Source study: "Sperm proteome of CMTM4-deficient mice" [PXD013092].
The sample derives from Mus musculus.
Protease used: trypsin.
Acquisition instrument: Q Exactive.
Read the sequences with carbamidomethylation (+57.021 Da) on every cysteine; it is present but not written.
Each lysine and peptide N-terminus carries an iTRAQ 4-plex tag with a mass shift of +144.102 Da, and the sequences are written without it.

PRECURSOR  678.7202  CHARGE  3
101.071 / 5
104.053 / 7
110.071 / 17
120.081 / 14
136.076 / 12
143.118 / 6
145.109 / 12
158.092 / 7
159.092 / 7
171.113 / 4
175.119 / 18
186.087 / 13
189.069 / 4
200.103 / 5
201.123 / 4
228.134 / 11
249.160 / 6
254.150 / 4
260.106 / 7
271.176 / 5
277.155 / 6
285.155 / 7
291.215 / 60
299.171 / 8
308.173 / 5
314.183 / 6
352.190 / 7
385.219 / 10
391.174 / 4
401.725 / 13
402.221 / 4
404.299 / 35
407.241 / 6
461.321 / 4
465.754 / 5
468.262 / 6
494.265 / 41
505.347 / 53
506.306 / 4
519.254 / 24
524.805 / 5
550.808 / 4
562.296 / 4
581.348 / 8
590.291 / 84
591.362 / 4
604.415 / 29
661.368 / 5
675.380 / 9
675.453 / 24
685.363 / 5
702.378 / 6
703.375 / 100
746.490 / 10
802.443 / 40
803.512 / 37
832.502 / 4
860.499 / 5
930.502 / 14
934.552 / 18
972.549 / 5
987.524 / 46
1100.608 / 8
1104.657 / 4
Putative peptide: STGEALVQGLMGAAVTLK, 99%
Modifications: only the fixed ones | Formula: C83[13C]6H156N22[15N]2O27S | Mass error: -2.3 ppm | Share of listed intensity explained: 74% | Backbone bonds with an ion: 14 of 17 | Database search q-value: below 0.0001 | From protein: Ubiquinone biosynthesis protein COQ9, mitochondrial (Coq9, Q8K1Z0) | Location: 287-304 | Observed mass: 2033.139 Da
Peak annotations:
mz,ion
291.215,y1
404.299,y2
505.347,y3
604.415,y4
675.453,y5
746.490,y6
803.512,y7
934.552,y8
1104.657,y10
519.254,b4
590.291,b5
703.375,b6
802.443,b7
930.502,b8
987.524,b9
1100.608,b10
685.363,b6-H2O
562.296,a5
675.380,a6
143.118,int(GL-CO)
158.092,int(QG-CO)
171.113,int(GL)
186.087,int(QG)
189.069,int(MG)
200.103,int(GAA)
201.123,int(VT)
228.134,int(VQ)
260.106,int(MGA)
285.155,int(VQG)
299.171,int(QGL)
101.071,Imm-Q
104.053,Imm-M
145.109,cleaved tag